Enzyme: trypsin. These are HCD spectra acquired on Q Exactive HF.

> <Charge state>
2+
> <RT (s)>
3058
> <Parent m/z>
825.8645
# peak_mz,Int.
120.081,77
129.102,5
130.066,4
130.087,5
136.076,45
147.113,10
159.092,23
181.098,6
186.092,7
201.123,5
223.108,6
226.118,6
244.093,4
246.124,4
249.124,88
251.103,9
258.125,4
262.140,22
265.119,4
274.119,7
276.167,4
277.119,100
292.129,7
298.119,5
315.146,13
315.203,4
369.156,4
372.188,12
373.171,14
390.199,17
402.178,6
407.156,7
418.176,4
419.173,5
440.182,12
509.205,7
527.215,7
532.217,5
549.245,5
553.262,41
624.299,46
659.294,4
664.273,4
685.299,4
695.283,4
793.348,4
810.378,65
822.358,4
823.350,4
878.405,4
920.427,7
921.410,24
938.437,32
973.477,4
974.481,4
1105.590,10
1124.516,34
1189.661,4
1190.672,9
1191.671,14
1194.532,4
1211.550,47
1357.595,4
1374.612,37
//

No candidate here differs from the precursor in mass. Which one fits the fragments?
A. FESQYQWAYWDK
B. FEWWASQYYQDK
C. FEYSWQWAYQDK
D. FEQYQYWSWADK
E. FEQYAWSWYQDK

The answer is C.

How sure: firm, 99%
Interpreted peaks: 277.119: b2 | 249.124: a2 | 120.081: imm(F) | 810.378: y6 | 1211.550: y9 | 624.299: y5 | 136.076: imm(Y) | 553.262: y4 | 1374.612: y10 | 1124.516: y8 | 938.437: y7 | 921.410: y7-NH3 | 159.092: imm(W) | 262.140: y2 | 390.199: y3 | 373.171: y3-NH3 | 315.146: WQ internal | 372.188: y3-H2O | 440.182: b3 | 147.113: y1 | 251.103: YS internal | 292.129: YQ internal | 274.119: SW internal | 407.156: YQD internal | 527.215: b4 | 509.205: b4-H2O | 920.427: y7-H2O | 402.178: SWQ internal | 223.108: YS-CO internal | 549.245: QWAY internal | 129.102: y1-H2O | 130.087: y1-NH3 | 244.093: QD internal | 695.283: b5-H2O | 246.124: SW-CO internal | 258.125: WA internal | 1194.532: y9-NH3 | 793.348: y6-NH3 | 1357.595: y10-NH3